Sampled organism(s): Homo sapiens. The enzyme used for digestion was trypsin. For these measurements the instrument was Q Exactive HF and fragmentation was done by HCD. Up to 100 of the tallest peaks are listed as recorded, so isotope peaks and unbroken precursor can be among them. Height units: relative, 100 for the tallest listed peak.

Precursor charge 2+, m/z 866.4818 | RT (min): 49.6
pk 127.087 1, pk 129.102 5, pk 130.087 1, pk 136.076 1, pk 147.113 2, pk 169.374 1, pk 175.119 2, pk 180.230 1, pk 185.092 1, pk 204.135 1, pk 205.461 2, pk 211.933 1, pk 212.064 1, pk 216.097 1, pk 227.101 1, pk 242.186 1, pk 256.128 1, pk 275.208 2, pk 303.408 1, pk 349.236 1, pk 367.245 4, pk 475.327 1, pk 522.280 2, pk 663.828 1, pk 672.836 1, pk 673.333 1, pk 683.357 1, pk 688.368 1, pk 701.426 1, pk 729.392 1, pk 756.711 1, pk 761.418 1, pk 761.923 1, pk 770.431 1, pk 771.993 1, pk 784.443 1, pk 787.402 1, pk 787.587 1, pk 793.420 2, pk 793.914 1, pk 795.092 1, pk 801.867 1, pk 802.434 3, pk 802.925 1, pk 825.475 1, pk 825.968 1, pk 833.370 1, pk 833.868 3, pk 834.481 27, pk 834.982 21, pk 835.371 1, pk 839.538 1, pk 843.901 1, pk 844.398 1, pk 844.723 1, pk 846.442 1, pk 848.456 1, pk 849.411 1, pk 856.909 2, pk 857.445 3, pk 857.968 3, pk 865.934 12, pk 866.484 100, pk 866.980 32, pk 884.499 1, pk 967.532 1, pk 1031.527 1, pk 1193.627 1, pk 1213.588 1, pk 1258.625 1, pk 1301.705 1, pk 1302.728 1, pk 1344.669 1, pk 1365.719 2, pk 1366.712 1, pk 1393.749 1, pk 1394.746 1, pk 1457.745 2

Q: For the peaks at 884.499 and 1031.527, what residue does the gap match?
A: The peaks are 147.028 apart, matching methionine (M) with oxidation with residue mass 147.035.

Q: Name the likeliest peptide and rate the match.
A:
1. LPRPPPPEM(ox)PESLKK 99%

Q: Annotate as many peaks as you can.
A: y1+ (147.113), y2+ (275.208), y4+ (475.327), y6+ (701.426), y7+ (848.456), y12+ (1365.719), y12++ (683.357), y13++ (761.418), b3+ (367.245), b8+ (884.499), b9+ (1031.527), b12+ (1344.669), b12++ (672.836), b13+ (1457.745), b14++ (793.420), y1-H2O+ (129.102), y1-NH3+ (130.087), y12-CH4SO+ (1301.705), b3-H2O+ (349.236), b9-CH4SO+ (967.532), b11-CH4SO+ (1193.627), b12-H2O++ (663.828), b13-CH4SO+ (1393.749), p-CH4SO++ (834.481), p-NH3++ (857.968), p++ (866.484), b12++ isotope (673.333), y13++ isotope (761.923), p-CH4SO++ isotope (834.982), p++ isotope (866.980), y12+ isotope (1366.712), b13-CH4SO+ isotope (1394.746)

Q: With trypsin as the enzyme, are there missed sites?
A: The count is 1, after K14.

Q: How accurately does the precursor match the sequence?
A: The m/z should be 866.4767 in theory, so the error is +5.8 ppm.

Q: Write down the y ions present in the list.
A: y1, y2, y4, y6, y7, y12 and y13.

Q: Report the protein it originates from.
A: Solute carrier family 25 member 3 (SLC25A3, Q00325), residues 342 to 356.